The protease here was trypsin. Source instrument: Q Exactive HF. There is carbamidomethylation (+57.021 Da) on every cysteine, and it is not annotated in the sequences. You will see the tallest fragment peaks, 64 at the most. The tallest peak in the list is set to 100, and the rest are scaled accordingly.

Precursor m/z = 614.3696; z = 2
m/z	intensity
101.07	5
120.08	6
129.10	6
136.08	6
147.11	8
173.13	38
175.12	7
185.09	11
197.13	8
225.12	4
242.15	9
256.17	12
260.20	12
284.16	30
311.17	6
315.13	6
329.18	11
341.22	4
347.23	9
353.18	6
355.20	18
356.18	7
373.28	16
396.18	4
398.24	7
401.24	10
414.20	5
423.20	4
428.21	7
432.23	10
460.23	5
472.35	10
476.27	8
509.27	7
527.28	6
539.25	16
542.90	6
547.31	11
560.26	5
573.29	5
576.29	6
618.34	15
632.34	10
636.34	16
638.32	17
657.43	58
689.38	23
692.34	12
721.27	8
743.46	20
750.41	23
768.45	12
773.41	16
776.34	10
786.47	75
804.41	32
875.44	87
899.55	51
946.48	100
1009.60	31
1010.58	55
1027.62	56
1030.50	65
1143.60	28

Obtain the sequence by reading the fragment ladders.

Charge 2+ and m/z 614.3696 put the neutral mass of the precursor at 1226.725 Da.

y series read C-terminus first; origin at water plus a proton (19.018):
y1 147.11: +128.09 = K
y2 260.20: +113.09 = L/I
y3 373.28: +113.08 = L/I
y4 472.35: +99.07 = V
y6 657.43: +185.08 = a gap that could be A + N, or G + Q
y7 786.47: +129.04 = E
y8 899.55: +113.08 = L/I
y9 1027.62: +128.07 = Q
Intact peptide (MH+) less the final y ion: 200.11 = a gap that could be L/I + S, or T + V

These steps get as far as <200.11>QLE<185.08>VLLK, leaving the gaps open. L stands for leucine or isoleucine, which have the same mass.

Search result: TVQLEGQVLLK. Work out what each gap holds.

200.11 = TV (calculated 200.116)
185.08 = GQ (calculated 185.080)
Total: 1226.723 Da calculated, 1226.725 Da from the precursor.

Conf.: confident, 99%
Ion assignments:
* 147.11 = y1
* 260.20 = y2
* 373.28 = y3
* 472.35 = y4
* 657.43 = y6
* 786.47 = y7
* 899.55 = y8
* 1027.62 = y9
* 329.18 = b3
* 129.10 = y1-H2O
* 768.45 = y7-H2O
* 1009.60 = y9-H2O
* 1010.58 = y9-NH3
* 311.17 = b3-H2O
* 173.13 = a2
* 315.13 = int EGQ
* 341.22 = int VQL
* 398.24 = int GQVL
* 414.20 = int EGQV
* 428.21 = int QLEG
* 101.07 = immonium Q